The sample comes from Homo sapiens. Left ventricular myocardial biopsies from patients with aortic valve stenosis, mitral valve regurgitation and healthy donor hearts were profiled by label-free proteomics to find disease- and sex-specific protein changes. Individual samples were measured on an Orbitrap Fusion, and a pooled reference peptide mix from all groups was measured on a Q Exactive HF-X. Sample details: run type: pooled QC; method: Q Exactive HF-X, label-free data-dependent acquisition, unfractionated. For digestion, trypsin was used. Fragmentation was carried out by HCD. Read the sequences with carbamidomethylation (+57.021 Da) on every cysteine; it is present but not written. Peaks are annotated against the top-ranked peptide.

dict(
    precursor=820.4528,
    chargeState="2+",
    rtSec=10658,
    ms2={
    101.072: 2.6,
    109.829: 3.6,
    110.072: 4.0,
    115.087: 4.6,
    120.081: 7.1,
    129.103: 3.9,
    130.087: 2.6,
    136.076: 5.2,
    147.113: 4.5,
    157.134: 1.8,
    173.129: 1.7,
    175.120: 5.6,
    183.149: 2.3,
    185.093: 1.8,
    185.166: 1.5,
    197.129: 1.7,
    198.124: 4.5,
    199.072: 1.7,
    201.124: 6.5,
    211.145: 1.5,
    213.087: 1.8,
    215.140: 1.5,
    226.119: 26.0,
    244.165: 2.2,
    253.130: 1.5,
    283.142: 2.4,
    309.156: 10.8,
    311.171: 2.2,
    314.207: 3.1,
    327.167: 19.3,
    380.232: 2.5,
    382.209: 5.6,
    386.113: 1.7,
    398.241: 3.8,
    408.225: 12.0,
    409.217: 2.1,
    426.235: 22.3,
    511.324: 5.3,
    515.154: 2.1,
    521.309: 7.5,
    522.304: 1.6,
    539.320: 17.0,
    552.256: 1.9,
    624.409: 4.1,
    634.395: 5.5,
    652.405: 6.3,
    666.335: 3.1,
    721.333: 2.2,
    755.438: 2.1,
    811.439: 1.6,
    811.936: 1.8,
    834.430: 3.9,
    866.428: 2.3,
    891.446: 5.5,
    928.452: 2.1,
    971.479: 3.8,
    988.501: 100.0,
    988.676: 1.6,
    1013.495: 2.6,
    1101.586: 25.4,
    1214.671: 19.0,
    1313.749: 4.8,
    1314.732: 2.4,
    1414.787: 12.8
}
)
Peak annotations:
175.120 → y1
666.335 → y5
834.430 → y7
891.446 → y8
988.501 → y9
1101.586 → y10
1214.671 → y11
1313.749 → y12
1414.787 → y13
226.119 → b2
327.167 → b3
426.235 → b4
539.320 → b5
652.405 → b6
552.256 → y4-NH3
971.479 → y9-NH3
309.156 → b3-H2O
408.225 → b4-H2O
521.309 → b5-H2O
634.395 → b6-H2O
198.124 → a2
398.241 → a4
511.324 → a5
624.409 → a6
811.936 → precursor-NH3^2
173.129 → internal TV-CO
183.149 → internal LP-CO
201.124 → internal TV
211.145 → internal LP
314.207 → internal TVI
101.072 → imm(Q)
120.081 → imm(F)
Interpretation: PQTVILPGPAPW[+3.9949]GFR
Probability correct: 0.85
Also possible: nothing close
PTMs: oxidation to kynurenine on W12 | Molecular formula: C78H118N20O19 | Bonds covered: 9 of 14 | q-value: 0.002 | From protein: PDZ and LIM domain protein 3 (PDLIM3, Q53GG5) | Protein's organism: Homo sapiens | Order not fixed by the main ion series: P1-Q2, P9-A10, P11-F14